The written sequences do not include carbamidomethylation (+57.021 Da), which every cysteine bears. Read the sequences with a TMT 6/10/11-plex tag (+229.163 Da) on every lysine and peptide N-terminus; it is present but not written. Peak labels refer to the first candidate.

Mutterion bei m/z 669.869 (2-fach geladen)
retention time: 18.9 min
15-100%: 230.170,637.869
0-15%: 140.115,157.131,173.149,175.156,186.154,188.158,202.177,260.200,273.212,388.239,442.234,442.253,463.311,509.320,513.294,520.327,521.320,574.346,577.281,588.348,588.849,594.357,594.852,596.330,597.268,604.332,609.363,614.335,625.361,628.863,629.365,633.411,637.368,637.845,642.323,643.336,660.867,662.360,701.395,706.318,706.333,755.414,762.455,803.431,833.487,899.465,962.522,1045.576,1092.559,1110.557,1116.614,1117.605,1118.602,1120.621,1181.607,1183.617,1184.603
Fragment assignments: {"463.311": "y2+", "520.327": "y3+", "633.411": "y4+", "762.455": "y5+", "833.487": "y6+", "962.522": "y7+", "577.281": "b3+", "706.333": "b4+", "642.323": "b4-CH4SO+", "755.414": "b5-CH4SO+", "899.465": "b7-CH4SO+", "637.869": "precursor-CH4SO++", "660.867": "precursor-H2O++", "230.170": "intact tag"}
Candidates:
* M(+15.99)EAELGSK, 0.90
PTMs: oxidation on M1; Intensity explained: 59%; Backbone bonds with an ion: 6 of 7; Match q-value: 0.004; Stretches of unproven order: S7-K8

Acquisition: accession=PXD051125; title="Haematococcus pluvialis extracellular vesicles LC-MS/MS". EVs isolated from culture medium; proteins extracted with an exosome protein kit, reduced with DTT, alkylated with iodoacetamide, trypsin digested, C18 desalted, TMT labelled, HPLC fractionated, LC-MS/MS, MaxQuant. Recorded for this sample: organism: Haematococcus pluvialis; material: extracellular vesicles from culture medium; treatment: high light (350 µmol/m2/s) and sodium acetate (45 mM) stress; extract: exosome protein extraction kit, tryptic peptides; method: TMT labelling, HPLC fractionation, LC-MS/MS. Peptides were produced with trypsin as the protease.